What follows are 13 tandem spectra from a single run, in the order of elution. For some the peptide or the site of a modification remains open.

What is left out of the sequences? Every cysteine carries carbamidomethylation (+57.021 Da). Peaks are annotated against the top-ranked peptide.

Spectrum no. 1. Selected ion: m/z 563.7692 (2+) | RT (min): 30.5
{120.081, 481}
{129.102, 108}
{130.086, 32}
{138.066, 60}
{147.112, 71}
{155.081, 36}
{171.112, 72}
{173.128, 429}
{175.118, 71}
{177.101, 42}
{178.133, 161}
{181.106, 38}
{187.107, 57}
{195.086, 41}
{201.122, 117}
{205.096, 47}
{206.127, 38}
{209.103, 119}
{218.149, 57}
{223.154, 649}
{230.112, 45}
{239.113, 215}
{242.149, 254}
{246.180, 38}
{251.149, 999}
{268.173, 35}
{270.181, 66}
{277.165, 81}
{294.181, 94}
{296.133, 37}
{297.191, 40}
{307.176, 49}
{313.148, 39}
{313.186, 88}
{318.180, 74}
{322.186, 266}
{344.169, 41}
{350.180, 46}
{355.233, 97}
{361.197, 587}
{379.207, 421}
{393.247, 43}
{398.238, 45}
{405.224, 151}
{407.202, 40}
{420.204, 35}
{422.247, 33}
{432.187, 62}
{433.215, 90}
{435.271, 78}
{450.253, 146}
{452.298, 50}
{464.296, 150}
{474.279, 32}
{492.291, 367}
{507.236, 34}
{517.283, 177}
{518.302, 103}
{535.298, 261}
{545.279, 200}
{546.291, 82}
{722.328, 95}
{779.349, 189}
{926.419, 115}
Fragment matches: 120.081 imm F, 129.102 y1-H2O, 130.086 y1-NH3, 147.112 y1, 173.128 a2, 201.122 b2, 218.149 y2, 296.133 y6-NH3^2+, 420.204 y4, 507.236 y5, 722.328 y8, 779.349 y9, 926.419 y10
Best match: SLFGGGTSSDAK
ID confidence: 0.90
Close rivals: -
Molecular formula: C47H75N13O19
Share of listed intensity explained: 20%
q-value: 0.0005
Protein: Hypoxia up-regulated protein 1 (Hyou1, Q9JKR6)
Location: 583-594
Measured neutral mass: 1125.524 Da

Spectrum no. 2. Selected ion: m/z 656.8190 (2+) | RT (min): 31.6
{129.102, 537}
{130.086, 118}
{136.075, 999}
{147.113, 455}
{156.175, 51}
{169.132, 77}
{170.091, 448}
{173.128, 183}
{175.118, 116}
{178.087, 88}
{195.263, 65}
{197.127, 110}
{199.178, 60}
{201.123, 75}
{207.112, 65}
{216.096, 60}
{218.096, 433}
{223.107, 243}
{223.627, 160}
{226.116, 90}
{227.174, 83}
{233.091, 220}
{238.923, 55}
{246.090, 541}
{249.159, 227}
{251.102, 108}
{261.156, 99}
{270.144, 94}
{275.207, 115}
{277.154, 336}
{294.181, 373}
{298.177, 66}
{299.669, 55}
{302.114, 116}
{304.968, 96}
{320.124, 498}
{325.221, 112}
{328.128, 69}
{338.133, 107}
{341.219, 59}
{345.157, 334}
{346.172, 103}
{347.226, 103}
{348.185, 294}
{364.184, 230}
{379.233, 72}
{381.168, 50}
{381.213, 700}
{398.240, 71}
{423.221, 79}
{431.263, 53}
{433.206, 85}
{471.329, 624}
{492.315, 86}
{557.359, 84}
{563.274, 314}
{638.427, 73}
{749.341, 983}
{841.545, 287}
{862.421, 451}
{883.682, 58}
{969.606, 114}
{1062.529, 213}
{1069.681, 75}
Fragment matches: 129.102 y1-H2O, 130.086 y1-NH3, 136.075 imm Y, 147.113 y1, 223.107 a2, 233.091 b2-H2O, 251.102 b2, 261.156 y3, 320.124 b3-H2O, 338.133 b3, 348.185 y4, 433.206 b4-H2O, 563.274 y6, 749.341 y8, 862.421 y9, 1062.529 y11
Best match: YSSLIGESQSGGK
ID confidence: 0.99
Close rivals: -
Molecular formula: C55H89N15O22
Share of listed intensity explained: 43%
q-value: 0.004
Protein: Protein strawberry notch homolog 1 (Sbno1, Q689Z5)
Location: 399-411
Measured neutral mass: 1311.623 Da

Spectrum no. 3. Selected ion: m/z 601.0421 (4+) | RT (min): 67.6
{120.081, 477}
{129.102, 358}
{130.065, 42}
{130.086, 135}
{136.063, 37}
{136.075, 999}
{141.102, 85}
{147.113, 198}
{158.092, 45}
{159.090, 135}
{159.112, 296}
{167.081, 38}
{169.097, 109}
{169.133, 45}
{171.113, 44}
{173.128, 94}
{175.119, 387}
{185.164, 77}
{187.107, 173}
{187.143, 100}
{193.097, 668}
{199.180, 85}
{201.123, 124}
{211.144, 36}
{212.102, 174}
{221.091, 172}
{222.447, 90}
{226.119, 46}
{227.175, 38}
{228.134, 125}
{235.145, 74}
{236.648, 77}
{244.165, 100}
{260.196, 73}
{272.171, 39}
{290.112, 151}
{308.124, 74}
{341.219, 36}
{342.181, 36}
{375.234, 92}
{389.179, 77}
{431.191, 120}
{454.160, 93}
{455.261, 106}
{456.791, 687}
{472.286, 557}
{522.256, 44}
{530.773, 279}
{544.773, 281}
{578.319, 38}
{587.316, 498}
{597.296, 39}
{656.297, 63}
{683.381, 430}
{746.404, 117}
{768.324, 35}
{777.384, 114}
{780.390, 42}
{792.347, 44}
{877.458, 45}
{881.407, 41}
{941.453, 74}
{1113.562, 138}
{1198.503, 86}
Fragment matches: 120.081 imm F, 136.075 imm Y, 141.102 int. PA-CO, 158.092 y1-NH3, 159.090 imm W, 159.112 int. SV-CO, 169.097 int. PA, 171.113 int. IG, 173.128 int. SL-CO, 175.119 y1, 187.107 int. SV, 193.097 a2, 201.123 int. SL, 212.102 int. PN, 221.091 b2, 228.134 y4-NH3^2+, 236.648 y4^2+, 290.112 b3-H2O, 308.124 b3, 375.234 y3, 389.179 b4-H2O, 431.191 int. PAFD, 455.261 y4-NH3, 472.286 y4, 683.381 y6, 1113.562 y10
Best match: GYSVIGWYHSHPAFDPNPSLR at M+1
ID confidence: 0.90
Close rivals: -
Molecular formula: C112H154N30O30
Share of listed intensity explained: 58%
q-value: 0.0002
Protein: Deubiquitinase MYSM1 (Mysm1, Q69Z66)
Location: 639-659
Measured neutral mass: 2400.139 Da (M+1 peak)

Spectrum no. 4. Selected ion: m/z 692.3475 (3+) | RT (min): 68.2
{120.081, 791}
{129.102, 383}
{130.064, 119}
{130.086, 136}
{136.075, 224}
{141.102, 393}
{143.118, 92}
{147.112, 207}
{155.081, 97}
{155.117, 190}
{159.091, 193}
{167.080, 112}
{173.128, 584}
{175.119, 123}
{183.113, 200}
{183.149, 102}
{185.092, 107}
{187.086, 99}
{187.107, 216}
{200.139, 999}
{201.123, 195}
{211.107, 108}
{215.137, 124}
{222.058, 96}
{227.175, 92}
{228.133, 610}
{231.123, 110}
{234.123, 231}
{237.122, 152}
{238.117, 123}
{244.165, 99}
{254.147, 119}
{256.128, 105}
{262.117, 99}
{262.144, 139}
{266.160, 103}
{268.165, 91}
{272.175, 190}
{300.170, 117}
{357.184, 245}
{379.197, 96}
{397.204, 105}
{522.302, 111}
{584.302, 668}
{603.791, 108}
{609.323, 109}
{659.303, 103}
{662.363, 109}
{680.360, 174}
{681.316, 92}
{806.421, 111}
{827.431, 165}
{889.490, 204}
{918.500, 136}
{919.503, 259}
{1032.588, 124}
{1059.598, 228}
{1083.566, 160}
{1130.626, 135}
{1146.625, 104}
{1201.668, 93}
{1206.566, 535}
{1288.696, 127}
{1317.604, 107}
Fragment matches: 120.081 imm F, 129.102 y1-H2O, 130.086 y1-NH3, 147.112 y1, 200.139 a2, 211.107 b2-NH3, 228.133 b2, 603.791 y10^2+, 659.303 y11-NH3^2+, 1206.566 y10, 1317.604 y11-NH3
Best match: NIELATVQPGQNFHMFTK
ID confidence: 0.60
Close rivals: -
Measured neutral mass: 2074.021 Da

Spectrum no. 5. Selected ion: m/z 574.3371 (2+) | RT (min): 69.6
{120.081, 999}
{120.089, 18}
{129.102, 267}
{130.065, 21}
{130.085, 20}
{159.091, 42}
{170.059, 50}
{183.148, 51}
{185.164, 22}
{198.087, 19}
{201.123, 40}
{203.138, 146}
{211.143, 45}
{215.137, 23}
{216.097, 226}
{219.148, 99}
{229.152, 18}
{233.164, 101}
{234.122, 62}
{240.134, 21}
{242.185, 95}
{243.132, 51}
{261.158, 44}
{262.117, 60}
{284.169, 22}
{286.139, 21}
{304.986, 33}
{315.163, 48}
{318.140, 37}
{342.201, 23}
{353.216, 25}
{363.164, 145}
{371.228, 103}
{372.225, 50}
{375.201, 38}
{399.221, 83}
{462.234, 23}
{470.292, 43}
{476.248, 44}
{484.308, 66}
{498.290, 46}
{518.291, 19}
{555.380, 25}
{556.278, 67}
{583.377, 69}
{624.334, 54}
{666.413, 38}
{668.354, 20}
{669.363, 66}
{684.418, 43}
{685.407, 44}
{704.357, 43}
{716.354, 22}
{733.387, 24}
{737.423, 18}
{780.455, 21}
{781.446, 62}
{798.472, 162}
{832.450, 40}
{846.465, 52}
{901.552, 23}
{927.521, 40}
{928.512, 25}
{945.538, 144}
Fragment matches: 120.081 imm F, 198.087 int. TN-H2O, 201.123 int. VT, 203.138 y2, 215.137 int. EI-CO, 216.097 int. TN, 233.164 int. FL-CO, 234.122 int. NF-CO, 242.185 b2, 243.132 int. EI, 261.158 int. FL, 262.117 int. NF, 315.163 int. VTN, 342.201 int. EIV, 353.216 b3-H2O, 363.164 int. TNF, 371.228 b3, 375.201 int. NFL, 462.234 int. VTNF, 470.292 int. KEIV, 476.248 int. TNFL, 484.308 b4, 555.380 a5, 583.377 b5, 666.413 b6-H2O, 684.418 b6, 780.455 b7-H2O, 781.446 b7-NH3, 798.472 b7, 927.521 b8-H2O, 928.512 b8-NH3, 945.538 b8
Best match: LKEIVTNFLA
ID confidence: 0.99
Close rivals: -
Molecular formula: C54H90N12O15
Share of listed intensity explained: 68%
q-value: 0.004
Protein: ATP synthase F(1) complex subunit alpha, mitochondrial (Atp5f1a, Q03265)
Location: 540-549
Measured neutral mass: 1146.660 Da

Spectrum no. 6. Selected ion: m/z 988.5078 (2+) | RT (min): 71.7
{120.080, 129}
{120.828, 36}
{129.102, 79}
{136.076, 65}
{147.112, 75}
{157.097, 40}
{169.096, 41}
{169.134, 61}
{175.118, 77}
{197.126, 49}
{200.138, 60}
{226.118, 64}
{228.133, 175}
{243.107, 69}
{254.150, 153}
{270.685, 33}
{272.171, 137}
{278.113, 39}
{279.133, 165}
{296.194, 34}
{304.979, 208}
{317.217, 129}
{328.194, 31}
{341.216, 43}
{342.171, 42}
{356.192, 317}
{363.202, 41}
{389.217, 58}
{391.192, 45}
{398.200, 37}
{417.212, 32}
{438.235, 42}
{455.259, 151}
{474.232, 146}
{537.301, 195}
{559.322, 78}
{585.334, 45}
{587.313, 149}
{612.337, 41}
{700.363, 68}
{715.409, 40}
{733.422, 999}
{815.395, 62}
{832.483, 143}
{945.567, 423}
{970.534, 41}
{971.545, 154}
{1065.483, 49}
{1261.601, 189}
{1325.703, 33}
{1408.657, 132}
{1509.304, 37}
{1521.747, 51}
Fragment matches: 120.080 imm F, 129.102 y1-H2O, 136.076 imm Y, 147.112 y1, 200.138 a2, 228.133 b2, 328.194 a3, 341.216 int. QVI, 356.192 b3, 391.192 int. DKF, 438.235 b4-NH3, 455.259 b4, 585.334 y4, 700.363 y5, 715.409 b6, 815.395 y6, 1065.483 y8, 1261.601 y10, 1408.657 y11, 1521.747 y12
Best match: LNQVIFPVSYN(+0.98)DKFYK
ID confidence: 0.99
Close rivals: -
Molecular formula: C95H138N20O26
Share of listed intensity explained: 32%
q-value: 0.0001
Protein: N-alpha-acetyltransferase 50 (Naa50, Q6PGB6)
Location: 22-37
Measured neutral mass: 1975.001 Da

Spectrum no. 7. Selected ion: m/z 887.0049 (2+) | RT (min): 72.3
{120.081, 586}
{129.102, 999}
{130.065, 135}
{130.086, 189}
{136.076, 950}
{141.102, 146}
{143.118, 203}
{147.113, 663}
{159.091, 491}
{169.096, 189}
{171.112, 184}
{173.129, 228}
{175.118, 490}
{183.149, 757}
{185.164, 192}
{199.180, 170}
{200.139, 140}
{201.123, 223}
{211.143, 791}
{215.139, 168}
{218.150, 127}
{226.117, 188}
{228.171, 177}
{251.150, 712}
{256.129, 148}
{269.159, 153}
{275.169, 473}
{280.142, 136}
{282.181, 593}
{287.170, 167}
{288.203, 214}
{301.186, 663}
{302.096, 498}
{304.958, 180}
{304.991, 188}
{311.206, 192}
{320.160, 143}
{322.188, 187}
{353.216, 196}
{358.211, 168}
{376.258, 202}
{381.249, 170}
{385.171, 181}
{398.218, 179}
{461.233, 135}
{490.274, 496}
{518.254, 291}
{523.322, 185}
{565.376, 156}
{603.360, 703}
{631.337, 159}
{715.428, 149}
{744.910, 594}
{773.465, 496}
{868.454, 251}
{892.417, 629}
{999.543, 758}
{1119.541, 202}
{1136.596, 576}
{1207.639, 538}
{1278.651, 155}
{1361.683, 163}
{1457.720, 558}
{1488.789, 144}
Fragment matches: 129.102 y1-H2O, 130.086 y1-NH3, 143.118 a2, 147.113 y1, 171.112 b2, 200.139 y2-H2O, 201.123 y2-NH3, 218.150 y2, 256.129 int. PAS, 275.169 y3, 280.142 int. AAH, 282.181 int. PLA, 322.188 int. AHL, 353.216 int. PLAA, 381.249 b4, 461.233 y5, 490.274 int. PLAAH, 518.254 y6, 565.376 b6, 603.360 int. PLAAHL, 631.337 y7, 744.910 y16^2+, 773.465 b8, 868.454 y10-H2O, 999.543 y11, 1136.596 y12, 1207.639 y13
Best match: LGLPLAAHLPASLGGEGAK at M+1
ID confidence: 0.99
Close rivals: -
Molecular formula: C80H134N22O23
Share of listed intensity explained: 46%
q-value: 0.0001
Protein: Adenosine deaminase domain-containing protein 1 (Adad1, Q5SUE7)
Location: 17-35
Measured neutral mass: 1771.995 Da (M+1 peak)

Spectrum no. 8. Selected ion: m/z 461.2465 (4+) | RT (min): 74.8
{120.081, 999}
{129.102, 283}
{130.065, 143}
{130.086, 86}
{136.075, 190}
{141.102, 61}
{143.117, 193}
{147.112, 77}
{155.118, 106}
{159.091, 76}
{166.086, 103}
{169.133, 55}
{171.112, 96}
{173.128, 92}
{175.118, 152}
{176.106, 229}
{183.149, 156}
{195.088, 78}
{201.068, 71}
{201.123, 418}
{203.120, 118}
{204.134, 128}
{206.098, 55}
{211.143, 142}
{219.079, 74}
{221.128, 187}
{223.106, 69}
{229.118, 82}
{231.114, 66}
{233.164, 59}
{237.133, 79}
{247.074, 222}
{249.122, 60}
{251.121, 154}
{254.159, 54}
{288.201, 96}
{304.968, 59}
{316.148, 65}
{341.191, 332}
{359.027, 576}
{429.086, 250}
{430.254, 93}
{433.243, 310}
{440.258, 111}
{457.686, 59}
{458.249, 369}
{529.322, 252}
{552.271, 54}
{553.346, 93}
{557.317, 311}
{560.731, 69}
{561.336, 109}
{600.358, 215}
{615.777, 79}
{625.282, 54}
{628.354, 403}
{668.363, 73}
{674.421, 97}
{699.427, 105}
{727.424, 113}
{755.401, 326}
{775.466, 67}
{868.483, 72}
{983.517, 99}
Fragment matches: 120.081 imm F, 129.102 y1-H2O, 130.086 y1-NH3, 147.112 y1, 204.134 y2, 237.133 b2-NH3, 254.159 b2, 316.148 int. DIS, 341.191 y3, 430.254 a4, 440.258 y4, 458.249 b4, 529.322 a5, 553.346 y5, 557.317 b5, 600.358 a6, 628.354 b6, 668.363 y6, 699.427 a7, 727.424 b7, 755.401 y7, 868.483 y8, 983.517 y9
Best match: RPFGVAVMDISDIVHGK at M+1
ID confidence: 0.99
Close rivals: -
Molecular formula: C82H133N23O23S
Share of listed intensity explained: 47%
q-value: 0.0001
Protein: Dedicator of cytokinesis protein 5 (Dock5, B2RY04)
Location: 320-336
Measured neutral mass: 1840.957 Da (M+1 peak)

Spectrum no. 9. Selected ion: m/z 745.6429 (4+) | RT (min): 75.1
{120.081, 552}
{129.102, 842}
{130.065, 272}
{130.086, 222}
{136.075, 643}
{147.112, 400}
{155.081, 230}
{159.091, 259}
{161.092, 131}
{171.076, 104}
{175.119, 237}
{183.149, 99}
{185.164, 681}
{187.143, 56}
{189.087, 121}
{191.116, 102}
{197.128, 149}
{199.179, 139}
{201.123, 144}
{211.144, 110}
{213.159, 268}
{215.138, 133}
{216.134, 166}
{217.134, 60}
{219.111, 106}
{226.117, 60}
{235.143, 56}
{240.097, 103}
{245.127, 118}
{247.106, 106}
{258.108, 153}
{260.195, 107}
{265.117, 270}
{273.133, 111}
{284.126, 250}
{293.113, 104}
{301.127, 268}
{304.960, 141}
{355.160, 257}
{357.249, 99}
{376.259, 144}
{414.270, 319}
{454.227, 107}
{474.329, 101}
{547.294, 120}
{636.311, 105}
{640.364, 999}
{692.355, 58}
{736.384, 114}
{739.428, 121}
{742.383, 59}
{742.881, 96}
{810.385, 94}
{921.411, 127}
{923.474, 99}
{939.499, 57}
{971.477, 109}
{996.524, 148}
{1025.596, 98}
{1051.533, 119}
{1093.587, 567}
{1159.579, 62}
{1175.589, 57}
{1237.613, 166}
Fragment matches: 120.081 imm F, 129.102 y1-H2O, 130.086 y1-NH3, 136.075 imm Y, 147.112 y1, 155.081 int. PG, 159.091 imm W, 183.149 int. PL-CO, 185.164 a2, 197.128 int. VP, 211.144 int. PL, 213.159 b2, 216.134 int. SK, 240.097 int. GEA-H2O, 258.108 int. GEA, 260.195 y2, 273.133 int. YH-CO, 301.127 int. YH, 355.160 int. PGEA, 357.249 y3, 414.270 y4, 454.227 int. PGEAV, 547.294 y11^2+, 640.364 y6, 739.428 y7, 742.383 b12^2+, 742.881 b12^2+ 13C, 939.499 y9, 996.524 y10, 1093.587 y11, 1159.579 b9
Best match: LVYHDLFRDPLNWSKPGEAVPEGPLK at M+2
ID confidence: 0.90
Close rivals: -
Molecular formula: C139H209N35O38
Share of listed intensity explained: 67%
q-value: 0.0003
Protein: Elongator complex protein 5 (Elp5, Q99L85)
Location: 64-89
Measured neutral mass: 2978.542 Da (M+2 peak)

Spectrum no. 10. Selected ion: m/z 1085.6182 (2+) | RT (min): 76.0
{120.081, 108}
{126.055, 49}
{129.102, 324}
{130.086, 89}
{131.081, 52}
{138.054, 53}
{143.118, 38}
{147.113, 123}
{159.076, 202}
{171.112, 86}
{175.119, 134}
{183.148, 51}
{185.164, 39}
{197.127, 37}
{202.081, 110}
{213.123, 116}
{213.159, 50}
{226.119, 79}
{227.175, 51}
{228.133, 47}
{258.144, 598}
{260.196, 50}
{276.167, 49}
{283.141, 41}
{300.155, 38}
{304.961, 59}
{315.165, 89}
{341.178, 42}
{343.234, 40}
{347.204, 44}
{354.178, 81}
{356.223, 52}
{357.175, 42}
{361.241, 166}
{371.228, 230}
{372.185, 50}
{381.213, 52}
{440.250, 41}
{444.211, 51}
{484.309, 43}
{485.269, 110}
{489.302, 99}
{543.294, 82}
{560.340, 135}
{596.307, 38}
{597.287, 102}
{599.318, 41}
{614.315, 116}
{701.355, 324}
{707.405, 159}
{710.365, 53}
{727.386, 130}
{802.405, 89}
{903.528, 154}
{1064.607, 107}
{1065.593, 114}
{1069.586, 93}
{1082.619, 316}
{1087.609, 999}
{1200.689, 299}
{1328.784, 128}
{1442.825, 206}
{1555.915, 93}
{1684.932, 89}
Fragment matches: 120.081 imm F, 129.102 y1-H2O, 130.086 y1-NH3, 143.118 a2, 147.113 y1, 171.112 b2, 197.127 int. PV, 202.081 int. SN, 228.133 int. NL, 258.144 b3, 260.196 y2, 315.165 int. ISN, 343.234 y3-H2O, 354.178 b4-H2O, 357.175 int. NLE, 361.241 y3, 372.185 b4, 381.213 int. PSPV, 485.269 b5, 489.302 y4, 560.340 y5, 596.307 b6-H2O, 597.287 b6-NH3, 599.318 int. PSPVFA, 614.315 b6, 707.405 y6, 710.365 b7-NH3, 727.386 b7, 903.528 y8, 1064.607 b10-H2O, 1065.593 b10-NH3, 1069.586 y10-H2O, 1082.619 b10, 1087.609 y10, 1200.689 y11, 1328.784 y12, 1442.825 y13, 1555.915 y14, 1684.932 y15
Best match: GISNLELNKLPSPVFAQTLK at M+1
ID confidence: 0.99
Close rivals: -
Molecular formula: C99H165N25O29
Share of listed intensity explained: 74%
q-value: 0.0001
Protein: M-phase phosphoprotein 8 (Mphosph8, Q3TYA6)
Location: 368-387
Measured neutral mass: 2169.222 Da (M+1 peak)

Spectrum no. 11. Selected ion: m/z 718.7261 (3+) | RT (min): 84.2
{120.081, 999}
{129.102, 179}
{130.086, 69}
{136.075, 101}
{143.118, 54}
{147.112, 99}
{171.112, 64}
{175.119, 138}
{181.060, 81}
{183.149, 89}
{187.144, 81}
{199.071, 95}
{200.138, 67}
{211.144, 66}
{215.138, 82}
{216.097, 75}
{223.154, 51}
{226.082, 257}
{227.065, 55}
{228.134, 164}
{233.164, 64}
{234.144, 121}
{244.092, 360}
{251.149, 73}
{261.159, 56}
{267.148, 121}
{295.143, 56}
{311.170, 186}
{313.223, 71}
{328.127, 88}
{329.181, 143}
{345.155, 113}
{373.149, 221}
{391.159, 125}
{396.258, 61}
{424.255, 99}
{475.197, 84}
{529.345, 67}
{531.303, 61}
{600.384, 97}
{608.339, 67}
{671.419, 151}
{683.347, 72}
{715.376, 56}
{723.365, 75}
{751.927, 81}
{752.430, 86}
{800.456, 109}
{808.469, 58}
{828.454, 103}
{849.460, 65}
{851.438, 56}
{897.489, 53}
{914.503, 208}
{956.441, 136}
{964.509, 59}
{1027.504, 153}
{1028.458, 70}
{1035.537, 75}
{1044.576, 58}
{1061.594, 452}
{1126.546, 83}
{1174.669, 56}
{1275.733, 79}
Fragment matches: 120.081 imm F, 129.102 y1-H2O, 130.086 y1-NH3, 143.118 int. LG-CO, 147.112 y1, 171.112 int. LG, 183.149 int. LP-CO, 187.144 int. IT-CO, 200.138 int. NL-CO, 211.144 int. LP, 215.138 int. IT, 216.097 a2, 226.082 b2-H2O, 227.065 b2-NH3, 228.134 int. NL, 233.164 int. FL-CO, 234.144 y2, 244.092 b2, 261.159 int. FL, 267.148 int. FF-CO, 295.143 int. FF, 329.181 int. GGIT, 373.149 b3-H2O, 391.159 b3, 531.303 y9^2+, 608.339 y5, 715.376 int. PLKDFN, 723.365 y6, 751.927 y14^2+, 752.430 y14^2+ 13C, 808.469 y15^2+, 1044.576 y9-NH3, 1061.594 y9, 1174.669 y10, 1275.733 y11
Best match: ENFFLGGITLPLKDFNLSK at M+1
ID confidence: 0.99
Close rivals: -
Molecular formula: C102H157N23O28
Share of listed intensity explained: 63%
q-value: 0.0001
Protein: Phosphatidylinositol 4-phosphate 3-kinase C2 domain-containing subunit alpha (Pik3c2a, Q61194)
Location: 1654-1672
Measured neutral mass: 2153.156 Da (M+1 peak)

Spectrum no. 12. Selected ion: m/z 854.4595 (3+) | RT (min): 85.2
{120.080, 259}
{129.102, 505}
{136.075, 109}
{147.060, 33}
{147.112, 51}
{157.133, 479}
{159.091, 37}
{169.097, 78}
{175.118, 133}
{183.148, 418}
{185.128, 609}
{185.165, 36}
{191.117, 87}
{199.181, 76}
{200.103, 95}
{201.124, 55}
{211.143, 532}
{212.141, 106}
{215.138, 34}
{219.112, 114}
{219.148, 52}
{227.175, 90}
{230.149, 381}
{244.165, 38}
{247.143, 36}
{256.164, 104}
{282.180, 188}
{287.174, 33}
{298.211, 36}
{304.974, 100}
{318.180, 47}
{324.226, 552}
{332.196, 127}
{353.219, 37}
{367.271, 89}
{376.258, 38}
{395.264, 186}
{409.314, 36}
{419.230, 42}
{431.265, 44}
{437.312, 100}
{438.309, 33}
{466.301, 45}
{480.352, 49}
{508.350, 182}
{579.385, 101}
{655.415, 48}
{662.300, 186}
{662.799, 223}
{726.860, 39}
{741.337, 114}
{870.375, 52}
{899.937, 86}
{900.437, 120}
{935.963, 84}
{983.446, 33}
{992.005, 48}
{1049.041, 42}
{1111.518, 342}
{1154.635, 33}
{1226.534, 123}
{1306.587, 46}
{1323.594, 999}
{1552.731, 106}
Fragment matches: 120.080 imm F, 157.133 a2, 169.097 int. AP, 175.118 y1, 183.148 int. PL-CO, 185.128 b2, 191.117 int. AF-CO, 199.181 int. LL-CO, 201.124 int. VT, 211.143 int. PL, 212.141 int. TK-H2O, 219.112 int. AF, 219.148 int. FV-CO, 227.175 int. LL, 230.149 int. TK, 247.143 int. FV, 256.164 b3, 282.180 int. LAP, 298.211 int. LLA, 318.180 int. AFV, 324.226 int. PLL, 332.196 int. LAF, 353.219 b4, 395.264 int. LAPL, 419.230 int. AFVT, 431.265 int. LAFV, 437.312 int. PLLL, 438.309 a5, 466.301 b5, 508.350 int. PLLLA, 579.385 b6, 655.415 int. PLLLAF, 662.300 y12^2+, 662.799 y12^2+ 13C, 741.337 y6, 870.375 y7, 899.937 y16^2+, 900.437 y16^2+ 13C, 983.446 y8, 992.005 y18^2+, 1111.518 y10, 1226.534 y11, 1323.594 y12, 1552.731 y14
Best match: ALAPLLLAFVTKPN(+0.98)GALETCSFAR
ID confidence: 0.99
Close rivals: -
Molecular formula: C117H189N29O33S
Share of listed intensity explained: 84%
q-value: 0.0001
Protein: Ran GTPase-activating protein 1 (Rangap1, P46061)
Location: 556-579
Measured neutral mass: 2560.357 Da

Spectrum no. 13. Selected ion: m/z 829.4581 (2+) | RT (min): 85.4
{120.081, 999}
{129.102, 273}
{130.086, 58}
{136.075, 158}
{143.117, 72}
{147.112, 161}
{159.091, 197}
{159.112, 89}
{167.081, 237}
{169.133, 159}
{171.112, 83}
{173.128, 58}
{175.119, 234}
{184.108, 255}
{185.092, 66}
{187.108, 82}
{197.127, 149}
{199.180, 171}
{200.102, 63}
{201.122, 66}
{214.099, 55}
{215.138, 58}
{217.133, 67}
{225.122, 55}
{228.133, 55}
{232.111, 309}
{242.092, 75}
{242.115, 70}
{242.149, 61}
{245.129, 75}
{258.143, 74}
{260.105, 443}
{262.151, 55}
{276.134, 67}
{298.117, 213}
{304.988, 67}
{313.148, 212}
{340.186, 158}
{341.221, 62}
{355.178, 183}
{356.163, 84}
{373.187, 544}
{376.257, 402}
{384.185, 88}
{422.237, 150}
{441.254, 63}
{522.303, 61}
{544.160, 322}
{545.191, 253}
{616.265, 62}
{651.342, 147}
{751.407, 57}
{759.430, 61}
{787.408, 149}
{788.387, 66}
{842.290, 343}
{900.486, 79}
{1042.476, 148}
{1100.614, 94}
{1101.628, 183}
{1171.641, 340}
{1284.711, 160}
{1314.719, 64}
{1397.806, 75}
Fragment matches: 120.081 imm F, 129.102 y1-H2O, 130.086 y1-NH3, 147.112 y1, 232.111 a2, 242.092 b2-H2O, 258.143 y2-NH3, 260.105 b2, 355.178 b3-H2O, 356.163 b3-NH3, 373.187 b3, 422.237 y3, 787.408 y6, 900.486 y7, 1171.641 y10, 1284.711 y11, 1397.806 y12
Best match: QMLIGTILHEVFQK at M+1
ID confidence: 0.99
Close rivals: -
Molecular formula: C76H125N19O20S
Share of listed intensity explained: 41%
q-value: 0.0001
Protein: DNA replication ATP-dependent helicase/nuclease DNA2 (Dna2, Q6ZQJ5)
Location: 156-169
Measured neutral mass: 1656.902 Da (M+1 peak)

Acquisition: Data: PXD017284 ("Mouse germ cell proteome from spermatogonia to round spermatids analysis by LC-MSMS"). organism=Mus musculus. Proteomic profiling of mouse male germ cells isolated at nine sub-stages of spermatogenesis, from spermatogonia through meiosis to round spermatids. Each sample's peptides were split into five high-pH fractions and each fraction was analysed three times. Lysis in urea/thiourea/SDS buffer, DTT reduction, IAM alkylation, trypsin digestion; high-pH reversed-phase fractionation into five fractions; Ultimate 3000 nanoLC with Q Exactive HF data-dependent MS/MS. Sample conditions: material: male germ cells; fraction: fraction 5. The proteins had been digested by trypsin. The instrument in this experiment was Q Exactive HF; ions were fragmented by HCD.